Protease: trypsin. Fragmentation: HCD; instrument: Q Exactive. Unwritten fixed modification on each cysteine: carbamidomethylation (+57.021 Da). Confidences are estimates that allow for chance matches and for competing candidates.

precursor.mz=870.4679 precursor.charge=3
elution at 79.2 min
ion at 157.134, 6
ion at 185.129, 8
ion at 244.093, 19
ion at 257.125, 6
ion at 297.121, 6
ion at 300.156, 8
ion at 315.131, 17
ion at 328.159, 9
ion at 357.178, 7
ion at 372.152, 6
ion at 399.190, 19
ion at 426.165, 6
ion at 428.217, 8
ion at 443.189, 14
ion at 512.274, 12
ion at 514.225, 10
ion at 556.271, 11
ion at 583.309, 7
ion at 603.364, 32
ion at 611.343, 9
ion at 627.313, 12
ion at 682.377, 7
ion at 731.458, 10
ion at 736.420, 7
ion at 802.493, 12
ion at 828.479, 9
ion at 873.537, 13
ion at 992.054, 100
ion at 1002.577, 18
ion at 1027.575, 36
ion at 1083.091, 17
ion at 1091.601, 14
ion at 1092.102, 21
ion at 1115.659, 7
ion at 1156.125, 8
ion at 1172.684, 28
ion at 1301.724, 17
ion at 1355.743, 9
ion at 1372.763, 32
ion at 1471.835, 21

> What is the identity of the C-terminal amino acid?
R, that is, arginine.

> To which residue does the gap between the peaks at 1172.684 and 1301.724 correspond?
The observed gap, 129.040, agrees with the residue mass of glutamate (E), 129.043.

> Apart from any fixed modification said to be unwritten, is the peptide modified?
No, none.

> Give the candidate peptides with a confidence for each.
IADGAQAPTEAIVAEGLEAAKPFIAR [0.99]

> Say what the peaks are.
m/z 157.134: a2
m/z 185.129: b2
m/z 244.093: int(ADG)
m/z 257.125: int(GAQ)
m/z 300.156: b3
m/z 315.131: int(ADGA)
m/z 357.178: b4
m/z 372.152: int(DGAQ)
m/z 399.190: int(APTE)
m/z 428.217: b5
m/z 512.274: int(PTEAI)
m/z 556.271: b6
m/z 603.364: y5
m/z 611.343: int(PTEAIV)
m/z 627.313: b7
m/z 731.458: y6
m/z 736.420: y14^2
m/z 802.493: y7
m/z 828.479: y16^2
m/z 873.537: y8
m/z 992.054: y19^2
m/z 1002.577: y9
m/z 1027.575: y20^2
m/z 1083.091: y21-NH3^2
m/z 1091.601: y21^2
m/z 1092.102: y21^2 isotope
m/z 1115.659: y10
m/z 1172.684: y11
m/z 1301.724: y12
m/z 1355.743: y13-NH3
m/z 1372.763: y13
m/z 1471.835: y14

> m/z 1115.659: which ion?
At m/z 1115.659 the ion is y10, which denotes the last 10 residues (LEAAKPFIAR), charge 1+.

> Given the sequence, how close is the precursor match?
Error in ppm: -1.6 (calculated m/z 870.4693).

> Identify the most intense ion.
m/z 992.054 is identified as y19^2, representing the last 19 residues (PTEAIVAEGLEAAKPFIAR), charge 2+.